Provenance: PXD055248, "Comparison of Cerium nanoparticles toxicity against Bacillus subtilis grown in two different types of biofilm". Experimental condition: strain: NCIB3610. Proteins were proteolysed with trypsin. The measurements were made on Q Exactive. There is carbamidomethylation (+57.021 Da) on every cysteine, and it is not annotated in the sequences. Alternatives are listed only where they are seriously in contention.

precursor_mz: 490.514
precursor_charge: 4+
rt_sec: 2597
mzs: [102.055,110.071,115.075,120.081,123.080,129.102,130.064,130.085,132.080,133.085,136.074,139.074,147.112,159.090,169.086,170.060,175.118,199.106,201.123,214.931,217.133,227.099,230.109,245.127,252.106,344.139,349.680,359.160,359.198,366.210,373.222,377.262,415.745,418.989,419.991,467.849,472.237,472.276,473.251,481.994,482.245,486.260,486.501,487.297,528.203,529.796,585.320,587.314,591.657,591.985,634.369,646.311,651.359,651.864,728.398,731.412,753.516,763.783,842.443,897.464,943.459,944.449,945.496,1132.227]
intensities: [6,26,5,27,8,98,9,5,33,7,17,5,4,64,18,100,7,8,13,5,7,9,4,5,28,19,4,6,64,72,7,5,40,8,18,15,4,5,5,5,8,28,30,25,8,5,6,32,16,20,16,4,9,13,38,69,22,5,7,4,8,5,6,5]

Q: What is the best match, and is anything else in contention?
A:
1. WGTAELKDIDVPFKPSR | 99%

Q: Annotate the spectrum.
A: 366.21 = y6 2+, 731.41 = y6, 359.20 = y3, 159.09 = imm W, 415.75 = y7 2+, 587.31 = y10 2+, 486.26 = prec-NH3 4+, 120.08 = imm F, 487.30 = y4, 634.37 = y5, 591.66 = y16 3+, 651.86 = y11 2+ 13C, 651.36 = y11 2+, 175.12 = y1, 373.22 = int(PFK), 102.06 = imm E, 945.50 = y8, 473.25 = y8 2+, 529.80 = y9 2+, 245.13 = y2-NH3, 472.28 = y12 3+, 472.24 = int(KDID)